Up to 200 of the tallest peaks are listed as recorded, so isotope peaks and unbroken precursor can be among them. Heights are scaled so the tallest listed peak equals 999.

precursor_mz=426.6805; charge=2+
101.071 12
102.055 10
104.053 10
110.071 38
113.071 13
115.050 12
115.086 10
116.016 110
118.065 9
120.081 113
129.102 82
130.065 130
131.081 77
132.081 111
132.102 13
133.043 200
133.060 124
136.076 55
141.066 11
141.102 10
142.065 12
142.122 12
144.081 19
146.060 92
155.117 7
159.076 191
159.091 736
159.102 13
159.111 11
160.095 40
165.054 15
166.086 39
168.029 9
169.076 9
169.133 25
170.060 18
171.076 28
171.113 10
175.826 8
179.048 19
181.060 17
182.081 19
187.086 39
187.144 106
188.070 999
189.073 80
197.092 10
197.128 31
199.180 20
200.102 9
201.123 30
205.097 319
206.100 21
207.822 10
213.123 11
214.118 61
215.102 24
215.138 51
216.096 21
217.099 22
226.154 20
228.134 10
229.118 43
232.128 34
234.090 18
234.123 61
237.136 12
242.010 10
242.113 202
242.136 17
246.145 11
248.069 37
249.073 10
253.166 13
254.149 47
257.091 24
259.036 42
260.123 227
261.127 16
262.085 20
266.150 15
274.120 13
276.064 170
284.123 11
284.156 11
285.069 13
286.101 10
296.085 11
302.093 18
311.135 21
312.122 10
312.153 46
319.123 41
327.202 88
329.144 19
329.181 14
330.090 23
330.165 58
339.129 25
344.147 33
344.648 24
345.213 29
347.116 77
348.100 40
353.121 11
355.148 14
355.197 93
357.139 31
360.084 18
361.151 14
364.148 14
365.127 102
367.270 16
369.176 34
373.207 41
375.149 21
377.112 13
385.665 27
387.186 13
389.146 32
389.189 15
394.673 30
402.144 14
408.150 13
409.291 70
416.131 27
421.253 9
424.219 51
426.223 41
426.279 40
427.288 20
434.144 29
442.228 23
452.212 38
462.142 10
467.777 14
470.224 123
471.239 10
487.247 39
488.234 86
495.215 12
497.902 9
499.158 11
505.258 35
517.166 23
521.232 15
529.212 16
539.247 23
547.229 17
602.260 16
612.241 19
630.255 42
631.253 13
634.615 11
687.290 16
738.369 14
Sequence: TGTLDC(+57.02)W, almost certain, 99%
Error: -2.2 ppm; Intensity explained: 38%; Bonds covered: 5 of 6; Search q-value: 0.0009; Taxon: Homo sapiens; Precursor neutral mass: 851.346 Da
Explained peaks: a2+ 131.08 | imm. C(cam) 133.04 | b2-H2O+ 141.07 | b2+ 159.08 | imm. W 159.09 | imm. W isotope 160.10 | y1-H2O+ 187.09 | y1+ 205.10 | y1+ isotope 206.10 | a3+ 232.13 | b3-H2O+ 242.11 | b3+ 260.12 | b3+ isotope 261.13 | int TLD-H2O 312.15 | int TLD 330.17 | a4+ 345.21 | y2-H2O+ 347.12 | b4-H2O+ 355.20 | y2+ 365.13 | b4+ 373.21 | int GTLD 387.19 | int LDC(+57.02) 389.15 | y3-H2O+ 462.14 | b5-H2O+ 470.22 | b5+ 488.23 | b6-H2O+ 630.26 | b6-H2O+ isotope 631.25

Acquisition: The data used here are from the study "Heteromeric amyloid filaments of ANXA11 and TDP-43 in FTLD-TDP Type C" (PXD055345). The origin of the sample is Homo sapiens. Conditions of this sample: material: prefrontal cortex, sarkosyl-insoluble filament extract; clinical group: FTLD-TDP type C; extract: sarkosyl-insoluble, chymotrypsin digest; fraction: 1. Protease used: chymotrypsin. Acquired on Q Exactive Plus with HCD.